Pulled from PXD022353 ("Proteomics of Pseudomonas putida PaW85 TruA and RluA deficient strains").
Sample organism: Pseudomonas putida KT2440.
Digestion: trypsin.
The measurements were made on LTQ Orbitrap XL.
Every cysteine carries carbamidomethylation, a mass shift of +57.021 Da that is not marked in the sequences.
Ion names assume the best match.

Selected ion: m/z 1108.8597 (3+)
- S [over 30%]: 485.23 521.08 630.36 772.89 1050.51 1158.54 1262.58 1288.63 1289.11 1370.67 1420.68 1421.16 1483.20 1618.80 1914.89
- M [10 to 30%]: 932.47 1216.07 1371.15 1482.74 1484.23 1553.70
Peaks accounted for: [(630.36, "y5"), (932.47, "y8"), (1262.58, "y11"), (1553.70, "y13"), (1914.89, "y16"), (1050.51, "y18^2"), (1158.54, "y20^2"), (1288.63, "y22^2"), (1420.68, "y24^2"), (485.23, "b5")]
Potential peptides:
  GAENLTYFITDGKPTYYQSNESTNPSLWK - very likely
PTMs: none
Elemental formula: C150H218N36O50
Calculated mass: 3323.5623 Da
Precursor mass error: -1.5 ppm
Explained intensity: 47%
Protein: Surface adhesion protein (PP_0168, Q88RG2)
Taxon: Pseudomonas putida
Stretches of unproven order: G1-L5, T6-Y7, F8-I9, T10-D11, G12-K13, P14-Y16, Y17-Q18, S19-E21, S22-N24, P25-K29